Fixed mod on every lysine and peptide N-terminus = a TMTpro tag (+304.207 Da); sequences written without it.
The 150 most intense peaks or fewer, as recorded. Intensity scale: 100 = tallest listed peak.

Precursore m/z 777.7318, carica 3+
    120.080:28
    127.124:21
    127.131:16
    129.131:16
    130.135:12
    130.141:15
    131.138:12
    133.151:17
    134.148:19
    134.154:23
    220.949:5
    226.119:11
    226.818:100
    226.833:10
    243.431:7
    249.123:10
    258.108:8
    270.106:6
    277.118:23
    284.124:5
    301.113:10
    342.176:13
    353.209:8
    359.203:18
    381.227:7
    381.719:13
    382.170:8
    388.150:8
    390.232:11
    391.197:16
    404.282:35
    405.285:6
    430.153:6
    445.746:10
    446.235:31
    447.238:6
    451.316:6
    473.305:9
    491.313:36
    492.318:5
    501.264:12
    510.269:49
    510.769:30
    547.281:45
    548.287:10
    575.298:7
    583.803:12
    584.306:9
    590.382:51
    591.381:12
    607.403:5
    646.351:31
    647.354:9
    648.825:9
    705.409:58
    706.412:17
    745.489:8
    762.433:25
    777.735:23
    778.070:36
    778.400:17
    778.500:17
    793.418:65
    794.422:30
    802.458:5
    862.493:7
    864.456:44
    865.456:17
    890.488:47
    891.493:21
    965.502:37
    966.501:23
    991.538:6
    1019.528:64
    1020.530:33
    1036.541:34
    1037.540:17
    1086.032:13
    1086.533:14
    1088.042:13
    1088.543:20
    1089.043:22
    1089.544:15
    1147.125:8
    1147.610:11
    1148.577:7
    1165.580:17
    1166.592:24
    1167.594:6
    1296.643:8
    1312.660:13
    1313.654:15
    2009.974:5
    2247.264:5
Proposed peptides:
1) VSVDGQEFEATAFVTSPSR: 99%
Molecular formula: C96[13C]7H160N24[15N]2O35
Monoisotopic mass: 2330.1715 Da
Precursor mass error: +0.9 ppm
Share of listed intensity explained: 67%
Bonds covered: 16 of 18
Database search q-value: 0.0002
Protein match: Gamma-glutamylcyclotransferase (Bd1350, Q6MNB0)
Location: 119-137
Protein's organism: Bdellovibrio bacteriovorus
Measured neutral mass: 2330.174 Da
Fragment assignments:
793.418: y7
1019.528: b7
705.409: b4
590.382: b3
890.488: b6
547.281: y5
864.456: y8
965.502: y9
491.313: b2
404.282: b1
1036.541: y10
1020.530: b7 iso1
646.351: y6
446.235: y4
794.422: y7 iso1
120.080: imm(F)
762.433: b5
1166.592: b8
277.118: int(EF)
966.501: y9 iso1
134.154: reporter
127.124: reporter
891.493: b6 iso1
134.148: reporter
359.203: y3
1037.540: y10 iso1
865.456: y8 iso1
1165.580: y11
133.151: reporter
706.412: b4 iso1
391.197: int(ATAF)
127.131: reporter
129.131: reporter
1313.654: y12 iso1
130.141: reporter
1312.660: y12
342.176: y3-NH3
130.135: reporter
131.138: reporter
591.381: b3 iso1
249.123: int(EF-CO)
301.113: int(DGQ)
548.287: y5 iso1
647.354: y6 iso1
473.305: b2-H2O
258.108: int(QE)
862.493: a6
991.538: a7
405.285: b1 iso1
1167.594: b8 iso1
430.153: int(DGQE)
447.238: y4 iso1
492.318: b2 iso1

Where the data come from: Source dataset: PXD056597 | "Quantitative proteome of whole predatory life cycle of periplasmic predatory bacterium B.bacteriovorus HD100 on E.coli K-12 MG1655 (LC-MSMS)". The biological source of the sample is Bdellovibrio bacteriovorus HD100. Sample conditions: strain: HD100 and K-12 MG1655; material: cell pellet; genotype: wild type; medium: Ca/HEPES buffer. Protease used: trypsin. The data come from Orbitrap Fusion Lumos.